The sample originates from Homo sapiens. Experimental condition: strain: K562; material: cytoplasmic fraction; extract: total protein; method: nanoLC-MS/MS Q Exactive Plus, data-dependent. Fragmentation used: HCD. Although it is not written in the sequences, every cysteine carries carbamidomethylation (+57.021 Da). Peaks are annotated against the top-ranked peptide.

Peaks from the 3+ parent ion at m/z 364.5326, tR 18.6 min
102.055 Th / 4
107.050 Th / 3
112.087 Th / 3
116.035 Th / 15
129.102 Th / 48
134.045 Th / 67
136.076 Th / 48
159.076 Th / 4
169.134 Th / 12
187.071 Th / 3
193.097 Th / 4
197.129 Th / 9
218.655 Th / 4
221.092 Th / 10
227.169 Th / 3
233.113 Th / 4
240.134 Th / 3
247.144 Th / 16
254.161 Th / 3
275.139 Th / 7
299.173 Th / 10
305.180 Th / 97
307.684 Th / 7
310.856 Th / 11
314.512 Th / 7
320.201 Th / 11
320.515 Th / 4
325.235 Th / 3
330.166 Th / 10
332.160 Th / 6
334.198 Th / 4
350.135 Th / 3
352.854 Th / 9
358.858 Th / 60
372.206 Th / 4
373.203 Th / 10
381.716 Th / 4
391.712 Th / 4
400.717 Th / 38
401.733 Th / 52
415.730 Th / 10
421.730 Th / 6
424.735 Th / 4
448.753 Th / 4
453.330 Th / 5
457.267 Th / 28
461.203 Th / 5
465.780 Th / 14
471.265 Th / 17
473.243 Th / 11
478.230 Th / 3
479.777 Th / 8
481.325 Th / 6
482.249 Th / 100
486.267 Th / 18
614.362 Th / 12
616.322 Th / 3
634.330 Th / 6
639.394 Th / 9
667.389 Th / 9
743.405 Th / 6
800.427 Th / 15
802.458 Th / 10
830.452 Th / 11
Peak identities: 482.249 = y8++, 134.045 = y1, 358.858 = precursor-NH3+++, 136.076 = imm(Y), 400.717 = y7++, 486.267 = y4, 471.265 = b8-NH3++, 116.035 = y1-H2O, 800.427 = y7, 614.362 = y5, 169.134 = int. PV-CO, 473.243 = y8-H2O++, 330.166 = y3, 221.092 = int. YG, 373.203 = b6-NH3++, 299.173 = y5-NH3++, 197.129 = int. PV, 479.777 = b8++, 307.684 = y5++, 275.139 = b2-NH3, 332.160 = b3-NH3, 421.730 = b7-NH3++, 743.405 = y6, 481.325 = int. KRPV, 461.203 = b4-NH3, 233.113 = y2, 381.716 = b6++, 193.097 = int. YG-CO, 102.055 = imm(E), 159.076 = int. GE-CO, 372.206 = y6++, 391.712 = y7-H2O++, 350.135 = int. YGE, 187.071 = int. GE, 478.230 = b4, 254.161 = int. RP, 112.087 = imm(R-NH3)
Putative peptide: KYGEKRPVD (prob. 0.99)
Modified residues: none
Error: -1.0 ppm
Precursor neutral mass: 1090.576 Da
Order taken from the database: none